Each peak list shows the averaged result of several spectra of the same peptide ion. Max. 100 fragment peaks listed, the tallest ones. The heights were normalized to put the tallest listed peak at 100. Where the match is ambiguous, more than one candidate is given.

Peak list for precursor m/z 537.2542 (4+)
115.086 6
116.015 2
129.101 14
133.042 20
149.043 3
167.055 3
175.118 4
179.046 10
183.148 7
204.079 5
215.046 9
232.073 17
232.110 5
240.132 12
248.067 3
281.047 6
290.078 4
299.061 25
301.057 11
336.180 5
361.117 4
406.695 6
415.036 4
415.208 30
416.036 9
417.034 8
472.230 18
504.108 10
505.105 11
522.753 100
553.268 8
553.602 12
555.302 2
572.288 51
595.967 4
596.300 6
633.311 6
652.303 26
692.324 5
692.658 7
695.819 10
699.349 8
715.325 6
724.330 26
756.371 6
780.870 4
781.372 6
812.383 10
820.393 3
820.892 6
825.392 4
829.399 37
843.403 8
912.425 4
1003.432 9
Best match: AC(cam)EKPIGSC(cam)VTNPC(cam)GPRSR
Conf.: 0.99
Formula: C85H144N30O29S3 | Share of listed intensity explained: 68% | Species: Homo sapiens
Peak identities: 175.118 y(1); 415.208 y(7)²⁺; 472.230 y(8)²⁺; 522.753 y(9)²⁺; 572.288 y(10)²⁺; 652.303 y(11)²⁺; 695.819 y(12)²⁺; 724.330 y(13)²⁺; 780.870 y(14)²⁺; 553.268 y(15)³⁺; 595.967 y(16)³⁺; 692.324 y(18)³⁺; 232.073 b(2); 361.117 b(3); 699.349 b(6); 756.371 b(7); 843.403 b(8); 1003.432 b(9); 555.302 y(5)-NH3; 715.325 y(6)-NH3; 812.383 y(7)-NH3; 406.695 y(7)-NH3²⁺; 820.393 y(15)-H2O²⁺; 820.892 y(15)-NH3²⁺; 825.392 b(8)-H2O; 204.079 a(2); 248.067 SC(cam) internal; 290.078 C(cam)E internal; 133.042 imm. C(cam); 553.602 y(15)³⁺ isotope; 596.300 y(16)³⁺ isotope; 692.658 y(18)³⁺ isotope; 781.372 y(14)²⁺ isotope

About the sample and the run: The sample was obtained from Homo sapiens. Fragmentation = HCD.